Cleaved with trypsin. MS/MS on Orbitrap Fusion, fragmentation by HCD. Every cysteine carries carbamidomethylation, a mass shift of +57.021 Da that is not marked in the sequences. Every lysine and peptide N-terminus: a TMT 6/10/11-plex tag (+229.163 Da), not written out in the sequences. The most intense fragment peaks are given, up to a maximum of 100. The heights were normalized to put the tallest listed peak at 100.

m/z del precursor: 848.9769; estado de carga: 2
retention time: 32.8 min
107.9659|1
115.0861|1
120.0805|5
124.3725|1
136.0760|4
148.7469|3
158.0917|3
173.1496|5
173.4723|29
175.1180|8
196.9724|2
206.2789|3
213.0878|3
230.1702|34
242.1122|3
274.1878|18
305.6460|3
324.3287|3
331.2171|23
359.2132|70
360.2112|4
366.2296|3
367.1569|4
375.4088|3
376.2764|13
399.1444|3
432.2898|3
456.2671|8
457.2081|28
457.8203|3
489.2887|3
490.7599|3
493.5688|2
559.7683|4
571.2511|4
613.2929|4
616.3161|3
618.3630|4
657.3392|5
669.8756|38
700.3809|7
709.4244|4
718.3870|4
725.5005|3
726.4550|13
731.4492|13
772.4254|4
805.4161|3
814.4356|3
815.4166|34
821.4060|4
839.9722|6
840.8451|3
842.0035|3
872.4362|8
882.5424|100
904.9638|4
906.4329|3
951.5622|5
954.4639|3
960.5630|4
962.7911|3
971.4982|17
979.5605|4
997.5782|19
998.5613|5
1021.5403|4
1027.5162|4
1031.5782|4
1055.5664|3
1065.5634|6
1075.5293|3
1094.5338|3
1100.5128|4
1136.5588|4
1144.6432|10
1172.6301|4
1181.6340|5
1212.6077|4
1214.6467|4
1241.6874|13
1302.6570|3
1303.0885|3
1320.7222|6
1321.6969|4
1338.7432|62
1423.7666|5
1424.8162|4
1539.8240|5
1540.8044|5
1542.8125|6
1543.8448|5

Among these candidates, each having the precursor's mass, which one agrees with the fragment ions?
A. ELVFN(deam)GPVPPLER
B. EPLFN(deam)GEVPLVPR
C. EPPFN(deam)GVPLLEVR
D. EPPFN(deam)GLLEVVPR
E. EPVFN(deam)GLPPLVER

Chosen: C (EPPFN(deam)GVPLLEVR). Matched ions (b and y): 4 for A, 6 for B, 17 for C, 12 for D and 7 for E.

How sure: 99%
Annotated peaks: 120.0805 is immonium F | 158.0917 is y1-NH3 | 175.1180 is y1 | 230.1702 is cleaved tag | 274.1878 is y2 | 331.2171 is a1 | 359.2132 is b1 | 456.2671 is b2 | 457.2081 is int PPFN(deam) | 669.8756 is y12++ | 700.3809 is b4 | 709.4244 is y6-NH3 | 726.4550 is y6 | 815.4166 is b5 | 839.9722 is p-H2O++ | 872.4362 is b6 | 882.5424 is y8 | 954.4639 is b7-NH3 | 971.4982 is b7 | 979.5605 is y9-H2O | 997.5782 is y9 | 1144.6432 is y10 | 1181.6340 is b9 | 1241.6874 is y11 | 1320.7222 is y12-H2O | 1321.6969 is y12-NH3 | 1338.7432 is y12 | 1423.7666 is b11